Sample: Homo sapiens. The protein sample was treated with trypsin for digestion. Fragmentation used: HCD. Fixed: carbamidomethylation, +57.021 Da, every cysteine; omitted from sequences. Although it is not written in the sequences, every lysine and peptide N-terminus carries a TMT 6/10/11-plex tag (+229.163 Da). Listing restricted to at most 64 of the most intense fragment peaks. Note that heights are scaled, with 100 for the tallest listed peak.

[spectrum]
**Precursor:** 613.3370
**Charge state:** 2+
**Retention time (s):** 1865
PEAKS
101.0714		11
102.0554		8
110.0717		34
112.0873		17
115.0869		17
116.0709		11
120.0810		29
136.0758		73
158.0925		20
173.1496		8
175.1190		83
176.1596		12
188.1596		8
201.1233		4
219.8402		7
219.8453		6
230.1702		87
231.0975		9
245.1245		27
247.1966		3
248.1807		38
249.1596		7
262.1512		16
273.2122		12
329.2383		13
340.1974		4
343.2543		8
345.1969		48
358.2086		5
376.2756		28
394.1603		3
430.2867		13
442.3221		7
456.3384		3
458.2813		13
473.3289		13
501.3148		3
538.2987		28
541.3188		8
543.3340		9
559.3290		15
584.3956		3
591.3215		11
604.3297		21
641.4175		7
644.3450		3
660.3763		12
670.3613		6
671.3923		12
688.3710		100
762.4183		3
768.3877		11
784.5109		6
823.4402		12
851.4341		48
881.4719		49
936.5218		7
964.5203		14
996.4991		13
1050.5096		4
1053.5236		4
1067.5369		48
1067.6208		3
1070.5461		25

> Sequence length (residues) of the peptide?
Its length is 8 residues.

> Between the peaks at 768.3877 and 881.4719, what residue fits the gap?
For a gap of 113.0842, the match is leucine or isoleucine (L/I), with residue mass 113.0841.

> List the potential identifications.
DLTEYLSR - 99%

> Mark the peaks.
102.0554: immonium E, 112.0873: immonium R-NH3, 136.0758: immonium Y, 158.0925: y1-NH3, 175.1190: y1, 201.1233: int LS, 230.1702: whole tag, 231.0975: int TE, 245.1245: y2-NH3, 262.1512: y2, 345.1969: b1, 358.2086: y3-NH3, 394.1603: int TEY, 430.2867: a2, 458.2813: b2, 538.2987: y4, 541.3188: b3-H2O, 559.3290: b3, 604.3297: parent-H2O 2+, 660.3763: a4, 670.3613: b4-H2O, 688.3710: b4, 768.3877: y6, 823.4402: a5, 851.4341: b5, 881.4719: y7, 936.5218: a6, 964.5203: b6

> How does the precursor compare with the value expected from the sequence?
Error in ppm: +3.4 (calculated m/z 613.3349).

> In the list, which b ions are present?
b1, b2, b3, b4, b5 and b6.